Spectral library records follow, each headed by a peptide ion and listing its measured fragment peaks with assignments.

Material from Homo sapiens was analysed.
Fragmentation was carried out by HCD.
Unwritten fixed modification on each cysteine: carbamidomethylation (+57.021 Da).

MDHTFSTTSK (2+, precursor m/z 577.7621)
110.07 62 Imm-H
126.72 3
129.10 34 y1-H2O
130.09 11 y1-NH3
139.70 3
147.11 41 y1
156.08 20
171.07 3
171.76 3
173.57 3
174.06 9
181.82 3
183.15 5
195.09 6
216.13 21 y2-H2O
219.08 4 a2
225.10 4 int DH-CO
226.21 4
231.10 20
234.14 43 y2
239.09 8
239.11 19 int HT
249.10 5
253.09 7 int DH
266.17 4
281.08 6
284.01 11
285.01 21
299.06 21
313.02 20
335.19 11 y3
355.07 75
366.12 22 b3-H2O
366.19 27
369.72 5
384.13 42 b3
436.24 10 y4
437.22 5
442.66 5
445.72 76 y8-H2O^2
454.73 70 y8^2
454.97 8
467.17 20 b4-H2O
476.86 5
485.18 23 b4
494.73 7
496.84 5
503.23 18 y9-H2O^2
512.24 25 y9^2
523.27 28 y5
551.24 8
556.25 6
559.75 18
568.76 51 precursor-H2O^2
614.23 6
632.25 6 b5
634.32 8
670.34 54 y6
731.38 23
760.23 6
771.38 100 y7
858.41 6
903.37 7 b8-H2O
908.44 17 y8
1181.74 6
Reliability: high

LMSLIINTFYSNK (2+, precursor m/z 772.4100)
120.08 6 Imm-F
129.10 7 y1-H2O
130.09 1 y1-NH3
136.08 4 Imm-Y
147.11 6 y1
173.13 65 int SL-CO
175.12 3
199.18 20 int LI-CO
201.12 74 int SL
202.08 1 int SN
216.10 3 int NT
226.12 2
227.18 11 int LI
228.13 2 int IN
244.13 2 y2-NH3
244.16 3
261.16 7 y2
269.19 8
278.11 1
296.20 2 int SLI-H2O
311.17 2 int INT-H2O
314.21 49 int SLI
329.18 3 int INT
341.22 2 int IIN
348.19 23 y3
363.17 3 int NTF
370.24 3
371.23 3
385.17 6
388.25 4
399.29 2
427.29 6 int SLII
458.24 2
469.78 1
484.75 3 y8-H2O^2
485.24 3 y8-NH3^2
509.21 2
511.25 21 y4
513.22 12
526.23 3 int NTFY
541.29 2 y9-H2O^2
541.78 2 y9-H2O^2 iso1
550.29 3 y9^2
571.32 3
574.34 3
611.32 2
612.31 4
626.31 3
628.88 15
639.79 2
640.30 3 y5-H2O
645.41 4
658.32 18 y5
741.36 2 y6-H2O
744.48 13
749.36 2
755.39 3
759.37 26 y6
855.40 8 y7-H2O
856.39 15 y7-NH3
873.41 91 y7
912.49 4
949.36 2
968.48 6 y8-H2O
969.47 13 y8-NH3
986.49 100 y8
997.47 2
1016.58 2
1081.57 3 y9-H2O
1082.56 5
1099.58 44 y9
1299.69 7 y11
Reliability: high

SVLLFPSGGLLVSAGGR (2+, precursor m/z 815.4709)
120.08 4 Imm-F
123.08 2
159.11 5 a2
169.09 2
187.11 13 b2
199.18 2 int LL-CO
227.17 4 int LL
233.16 2 int LF-CO
255.08 1
255.17 2
257.07 13
261.16 2 int LF
267.77 1
282.18 2 b3-H2O
285.07 7
289.16 2 y3
300.19 35 b3
308.22 2
316.17 3
326.23 6
330.18 2
334.18 2
384.23 2
385.28 3 a4
395.26 3 b4-H2O
402.24 4
412.22 2 int PSGGL
413.28 12 b4
415.17 7
429.25 3
440.25 2
443.26 2
447.23 3 y5
455.26 2
515.32 2
525.30 2 int PSGGLL
532.35 2
535.80 11 y12^2
542.33 3 b5-H2O
546.30 4 y6
553.33 2
563.34 2
563.84 2
609.34 7 y13^2
659.39 4 y7
797.41 2
829.48 2 y9
886.51 4 y10
973.54 6 y11
1029.61 7
1052.58 2 y12-H2O
1053.58 2 y12-NH3
1070.59 100 y12
1092.62 3
1217.66 22 y13
1330.75 5 y14
Reliability: high